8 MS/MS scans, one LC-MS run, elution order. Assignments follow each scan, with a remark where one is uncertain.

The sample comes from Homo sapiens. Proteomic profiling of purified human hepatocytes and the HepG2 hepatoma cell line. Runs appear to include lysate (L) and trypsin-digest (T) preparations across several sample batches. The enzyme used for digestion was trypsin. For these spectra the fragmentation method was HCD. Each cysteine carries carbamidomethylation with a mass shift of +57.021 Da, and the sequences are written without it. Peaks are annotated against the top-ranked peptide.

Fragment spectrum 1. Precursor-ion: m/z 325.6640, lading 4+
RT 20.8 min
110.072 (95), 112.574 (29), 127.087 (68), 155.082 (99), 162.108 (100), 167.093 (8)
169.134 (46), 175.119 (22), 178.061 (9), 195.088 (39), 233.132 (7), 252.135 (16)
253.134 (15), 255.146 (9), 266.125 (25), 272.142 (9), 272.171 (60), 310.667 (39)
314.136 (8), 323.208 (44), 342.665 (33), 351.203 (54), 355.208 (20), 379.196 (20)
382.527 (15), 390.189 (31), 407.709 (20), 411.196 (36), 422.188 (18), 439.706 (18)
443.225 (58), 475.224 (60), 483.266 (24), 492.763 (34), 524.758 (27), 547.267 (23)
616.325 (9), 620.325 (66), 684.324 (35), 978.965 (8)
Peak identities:
110.072 Imm-H
127.087 a2
155.082 b2
167.093 int GH-CO
175.119 y1
195.088 int GH
252.135 b3
255.146 y2-NH3
266.125 int HQ
272.171 y2
310.667 y5-CH4SO++
323.208 a4
342.665 y5++
351.203 b4
355.208 y3-CH4SO
379.196 y6-CH4SO++
382.527 y10+++
407.709 y7-CH4SO++
411.196 y6++
439.706 y7++
443.225 y8-CH4SO++
475.224 y8++
483.266 y4-CH4SO
492.763 y9-CH4SO++
524.758 y9++
547.267 y4
616.325 b7
620.325 y5-CH4SO
684.324 y5
Top hit: PGPVAGHHQM(+15.99)PR (confidence 0.99)
Formula: C55H86N20O15S
Calculated mass: 1298.6302 Da
Residues whose order the peaks leave open: P1-G2, Q9-M10

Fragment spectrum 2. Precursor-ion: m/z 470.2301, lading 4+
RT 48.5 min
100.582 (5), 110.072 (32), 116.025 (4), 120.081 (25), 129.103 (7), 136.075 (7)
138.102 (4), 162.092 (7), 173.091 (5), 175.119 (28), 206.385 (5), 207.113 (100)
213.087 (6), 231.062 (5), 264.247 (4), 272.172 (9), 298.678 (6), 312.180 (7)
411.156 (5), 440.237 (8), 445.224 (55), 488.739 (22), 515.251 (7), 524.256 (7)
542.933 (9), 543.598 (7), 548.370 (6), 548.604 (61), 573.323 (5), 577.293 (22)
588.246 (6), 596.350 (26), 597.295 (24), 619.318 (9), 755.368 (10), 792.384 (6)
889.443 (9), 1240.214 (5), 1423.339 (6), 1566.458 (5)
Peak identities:
110.072 Imm-H
120.081 Imm-F
175.119 y1
207.113 a2
213.087 int DP
312.180 y2
440.237 y3
445.224 y7++
488.739 y8++
515.251 y9-H2O++
524.256 y9++
548.604 y14+++
577.293 y4
619.318 b5
792.384 y6
889.443 y7
Top hit: SFLRDPDASPSQHQHR (confidence 0.99)
Formula: C79H120N28O26
Calculated mass: 1876.8929 Da
Residues whose order the peaks leave open: S1-F2, L3-D5, P6-D7, S11-Q12

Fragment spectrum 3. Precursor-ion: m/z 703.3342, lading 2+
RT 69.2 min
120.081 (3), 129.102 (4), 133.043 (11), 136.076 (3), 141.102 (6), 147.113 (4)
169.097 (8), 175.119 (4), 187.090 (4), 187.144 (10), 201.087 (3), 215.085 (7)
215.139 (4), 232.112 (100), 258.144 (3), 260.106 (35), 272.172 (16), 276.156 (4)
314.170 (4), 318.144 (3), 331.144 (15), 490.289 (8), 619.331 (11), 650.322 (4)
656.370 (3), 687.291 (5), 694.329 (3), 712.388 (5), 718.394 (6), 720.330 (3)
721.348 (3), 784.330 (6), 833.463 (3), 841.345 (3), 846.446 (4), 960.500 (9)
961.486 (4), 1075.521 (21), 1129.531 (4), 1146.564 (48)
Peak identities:
129.102 y1-H2O
133.043 a1
147.113 y1
187.144 int TL-CO
215.139 int TL
232.112 a2
258.144 y2-H2O
260.106 b2
276.156 y2
331.144 b3
490.289 y4
619.331 y5
694.329 p-H2O++
718.394 y6
961.486 y8
1075.521 y9
1129.531 y10-NH3
1146.564 y10
Top hit: CVANN(+0.98)QVETLEK (confidence 0.55) / CVAN(+0.98)NQVETLEK (confidence 0.35) / CVANNQ(+0.98)VETLEK (confidence 0.05)
Positional isomers that this scan does not fully resolve.

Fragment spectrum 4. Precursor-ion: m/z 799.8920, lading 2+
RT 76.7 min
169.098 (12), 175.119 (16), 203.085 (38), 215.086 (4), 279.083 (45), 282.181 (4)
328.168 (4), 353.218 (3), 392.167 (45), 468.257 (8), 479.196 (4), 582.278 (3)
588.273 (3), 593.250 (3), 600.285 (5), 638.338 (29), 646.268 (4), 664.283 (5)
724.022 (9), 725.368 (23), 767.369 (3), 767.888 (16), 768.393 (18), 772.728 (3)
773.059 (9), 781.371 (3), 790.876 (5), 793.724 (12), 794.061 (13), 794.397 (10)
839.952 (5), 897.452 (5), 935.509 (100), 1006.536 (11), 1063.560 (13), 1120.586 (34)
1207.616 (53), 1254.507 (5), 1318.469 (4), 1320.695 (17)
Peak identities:
169.098 int AP
175.119 y1
215.086 b2-CH4SO
279.083 b2
282.181 int APL
328.168 b3-CH4SO
392.167 b3
468.257 y8++
479.196 b4
593.250 b6
600.285 b7-CH4SO
638.338 y5
646.268 b7-H2O
664.283 b7
725.368 y6
767.888 p-CH4SO++
768.393 p-CH4SO++ M+1
790.876 p-H2O++
897.452 b10-CH4SO
935.509 y8
1006.536 y9
1063.560 y10
1120.586 y11
1207.616 y12
1320.695 y13
Top hit: M(+15.99)MLSGGAPLSPQTHR (confidence 0.65) / MM(+15.99)LSGGAPLSPQTHR (confidence 0.30)
Positional isomers that this scan does not fully resolve.

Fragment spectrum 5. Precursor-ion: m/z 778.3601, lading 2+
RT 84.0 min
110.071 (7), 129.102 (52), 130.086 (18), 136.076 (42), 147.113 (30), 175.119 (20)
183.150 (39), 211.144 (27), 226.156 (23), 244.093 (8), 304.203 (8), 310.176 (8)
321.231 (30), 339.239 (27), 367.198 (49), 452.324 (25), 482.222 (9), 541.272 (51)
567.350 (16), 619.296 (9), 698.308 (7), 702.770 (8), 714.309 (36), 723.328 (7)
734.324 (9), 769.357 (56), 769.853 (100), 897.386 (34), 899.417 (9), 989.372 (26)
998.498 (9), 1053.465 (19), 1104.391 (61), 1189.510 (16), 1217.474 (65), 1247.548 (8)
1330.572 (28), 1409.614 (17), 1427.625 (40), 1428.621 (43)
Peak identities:
129.102 y1-H2O
130.086 y1-NH3
136.076 Imm-Y
147.113 y1
183.150 int PI-CO
211.144 int PI
226.156 b2
310.176 y2
321.231 b3-H2O
339.239 b3
367.198 y3
452.324 b4
482.222 y4
567.350 b5
698.308 y6
714.309 y12++
769.357 p-H2O++
769.853 p-NH3++
989.372 y8
1104.391 y9
1189.510 b10
1217.474 y10
1330.572 y11
1409.614 b12
1427.625 y12
1428.621 y12 M+1
Top hit: KPIIDCMSEDGYK (confidence 0.99)
Formula: C66H106N16O23S2
Calculated mass: 1554.7058 Da
Residues whose order the peaks leave open: C6-M7, S8-E9

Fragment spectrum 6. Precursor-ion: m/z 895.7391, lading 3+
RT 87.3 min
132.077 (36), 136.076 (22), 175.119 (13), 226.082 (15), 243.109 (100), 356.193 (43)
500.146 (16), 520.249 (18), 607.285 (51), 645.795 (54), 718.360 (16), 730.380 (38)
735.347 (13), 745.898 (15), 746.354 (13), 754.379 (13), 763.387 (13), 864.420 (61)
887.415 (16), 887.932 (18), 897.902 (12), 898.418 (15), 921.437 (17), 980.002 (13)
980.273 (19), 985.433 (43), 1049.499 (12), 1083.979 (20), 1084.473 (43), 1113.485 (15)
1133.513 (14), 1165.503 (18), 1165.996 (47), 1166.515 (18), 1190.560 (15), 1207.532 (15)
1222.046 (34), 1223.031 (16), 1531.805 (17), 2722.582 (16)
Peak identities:
136.076 Imm-Y
175.119 y1
226.082 b2-NH3
243.109 b2
356.193 b3
520.249 y4
607.285 y5
735.347 y6
898.418 y7
921.437 y8-CH4SO
985.433 y8
1049.499 y9-CH4SO
1083.979 y18++
1084.473 y18++ M+1
1113.485 y9
1133.513 y19-CH4SO++
1165.503 y19++
1165.996 y19++ M+1
1190.560 b10-H2O
1222.046 y20++
Top hit: NQLYSRPGYENSYQSYQSPTM(+15.99)R (confidence 0.90)
Formula: C115H169N33O40S
Calculated mass: 2684.1925 Da
Residues whose order the peaks leave open: N1-Q2, S5-Y13, P19-M21

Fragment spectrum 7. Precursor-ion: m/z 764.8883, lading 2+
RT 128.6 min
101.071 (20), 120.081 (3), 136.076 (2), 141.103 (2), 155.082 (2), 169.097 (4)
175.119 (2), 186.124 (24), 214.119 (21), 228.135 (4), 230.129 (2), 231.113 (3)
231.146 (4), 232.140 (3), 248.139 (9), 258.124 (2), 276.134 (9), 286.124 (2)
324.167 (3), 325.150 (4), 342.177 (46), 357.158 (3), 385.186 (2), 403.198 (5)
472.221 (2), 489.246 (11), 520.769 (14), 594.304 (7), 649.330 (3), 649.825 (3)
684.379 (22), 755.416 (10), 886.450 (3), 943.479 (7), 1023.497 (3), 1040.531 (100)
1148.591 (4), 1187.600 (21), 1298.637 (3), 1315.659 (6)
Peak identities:
101.071 Imm-Q
120.081 Imm-F
141.103 int AP-CO
155.082 int PG
169.097 int AP
175.119 y1
186.124 a2
214.119 b2
228.135 int VQ
232.140 y2
248.139 int QF-CO
276.134 int QF
286.124 int PGM
324.167 b3-H2O
325.150 b3-NH3
342.177 b3
357.158 int PGMA
472.221 b4-NH3
489.246 b4
520.769 y10++
594.304 y11++
649.825 y12-NH3++
684.379 y6
755.416 y7
886.450 y8
943.479 y9
1023.497 y10-NH3
1040.531 y10
1187.600 y11
1298.637 y12-NH3
1315.659 y12
Top hit: NVQFPGMAPQNLGR (confidence 0.99)
Formula: C66H105N21O19S
Calculated mass: 1527.7616 Da
Residues whose order the peaks leave open: N1-V2, P9-L12

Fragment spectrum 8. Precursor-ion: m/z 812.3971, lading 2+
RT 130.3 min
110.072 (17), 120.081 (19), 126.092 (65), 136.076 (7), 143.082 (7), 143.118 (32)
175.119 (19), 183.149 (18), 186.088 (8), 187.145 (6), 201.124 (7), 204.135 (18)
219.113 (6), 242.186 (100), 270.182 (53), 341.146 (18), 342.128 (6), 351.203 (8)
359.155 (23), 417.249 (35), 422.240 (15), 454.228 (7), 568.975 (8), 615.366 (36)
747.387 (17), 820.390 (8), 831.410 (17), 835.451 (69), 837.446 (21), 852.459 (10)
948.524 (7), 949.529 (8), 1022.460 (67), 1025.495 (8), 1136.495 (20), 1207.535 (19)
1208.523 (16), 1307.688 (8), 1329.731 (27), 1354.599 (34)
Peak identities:
120.081 Imm-F
143.118 a1
186.088 int AN
204.135 y2
219.113 int FA
242.186 a2
270.182 b2
341.146 int NPE
342.128 int PED
351.203 y3
417.249 b3
422.240 y4
1022.460 y9
1136.495 y10
1207.535 y11
1354.599 y12
Top hit: (+42.01)-KVFANPEDCVAFGK (confidence 0.85) / K(+42.01)VFANPEDCVAFGK (confidence 0.10)
Positional isomers that this scan does not fully resolve.
Formula: C73H110N18O22S
Calculated mass: 1622.7763 Da
Residues whose order the peaks leave open: K1-V2, P6-V10, G13-K14